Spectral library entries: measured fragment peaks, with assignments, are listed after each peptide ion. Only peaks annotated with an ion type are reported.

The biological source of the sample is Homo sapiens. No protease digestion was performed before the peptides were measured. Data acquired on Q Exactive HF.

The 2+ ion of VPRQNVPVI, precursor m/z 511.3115
72.081 : 15 "Imm-V"
86.097 : 18 "Imm-L/I"
132.102 : 9 "y1"
169.133 : 24 "a2"
197.128 : 30 "b2"
231.170 : 3 "y2"
328.223 : 21 "y3"
445.763 : 2 "b8 2+"
496.264 : 1 "int. PRQN"
567.335 : 2 "a5"
578.301 : 1 "b5-NH3"
595.330 : 54 "b5"
666.404 : 84 "a6"
677.374 : 1 "b6-NH3"
692.382 : 35 "int. PRQNVP"
694.399 : 100 "b6"
763.454 : 14 "a7"
791.450 : 29 "b7"
862.523 : 8 "a8"
890.520 : 14 "b8"
922.540 : 2 "y8"
Assignment confidence: 99%